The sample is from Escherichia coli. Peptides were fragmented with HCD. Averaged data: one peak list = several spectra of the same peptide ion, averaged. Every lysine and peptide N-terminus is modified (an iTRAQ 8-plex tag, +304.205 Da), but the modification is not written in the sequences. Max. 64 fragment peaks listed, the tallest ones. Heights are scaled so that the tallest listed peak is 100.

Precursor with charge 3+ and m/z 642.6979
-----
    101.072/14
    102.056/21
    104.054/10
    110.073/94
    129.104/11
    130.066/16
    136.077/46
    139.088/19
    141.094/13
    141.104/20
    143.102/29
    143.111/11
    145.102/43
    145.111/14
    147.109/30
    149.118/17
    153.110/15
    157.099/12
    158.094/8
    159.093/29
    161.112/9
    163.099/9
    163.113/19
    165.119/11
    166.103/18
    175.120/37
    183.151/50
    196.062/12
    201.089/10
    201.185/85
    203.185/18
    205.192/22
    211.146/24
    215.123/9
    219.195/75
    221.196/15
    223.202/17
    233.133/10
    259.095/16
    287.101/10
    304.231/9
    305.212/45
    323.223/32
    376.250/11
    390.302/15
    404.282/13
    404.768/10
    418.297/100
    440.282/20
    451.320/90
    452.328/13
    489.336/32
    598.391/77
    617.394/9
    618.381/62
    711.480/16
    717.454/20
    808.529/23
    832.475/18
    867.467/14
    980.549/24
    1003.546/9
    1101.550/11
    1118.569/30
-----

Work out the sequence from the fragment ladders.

Charge 3+ and m/z 642.6979 put the neutral mass of the precursor at 1925.072 Da.

y series, C-terminal end first, starting from the mass of water plus a proton (19.018):
y1 451.320: +432.302 = K(+304.21)
y2 598.391: +147.071 = F
y3 711.480: +113.089 = L/I
y4 808.529: +97.049 = P
From the last y ion to the intact peptide (MH+): 1117.55 = an unread stretch

The b ladder begins at 1.007 (a proton) and is read from the N-terminus:
b1 418.297: +417.290 = L/I with the terminal +304.21
b2 489.336: +71.039 = A
b3 618.381: +129.045 = E
b4 717.454: +99.073 = V
b5 832.475: +115.021 = D
b7 1003.546: +171.071 = perhaps G + N (order unknown)
b8 1118.569: +115.023 = D

These singly charged ions give only part of the sequence: LAEVD[171.071]DPLFK. L stands for leucine or isoleucine, which have the same mass.

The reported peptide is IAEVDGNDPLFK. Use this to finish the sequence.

171.071 = GN (calculated 171.064)
Calculated mass 1925.072 Da; observed 1925.072 Da.

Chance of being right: 99%
Peak identities: 102.056 = immonium E; 287.101 = int(DGN); 305.212 = tag ion; 390.302 = a1; 404.768 = y4++; 418.297 = b1; 451.320 = y1; 452.328 = y1 13C; 489.336 = b2; 598.391 = y2; 618.381 = b3; 711.480 = y3; 717.454 = b4; 808.529 = y4; 832.475 = b5; 1003.546 = b7; 1101.550 = b8-NH3; 1118.569 = b8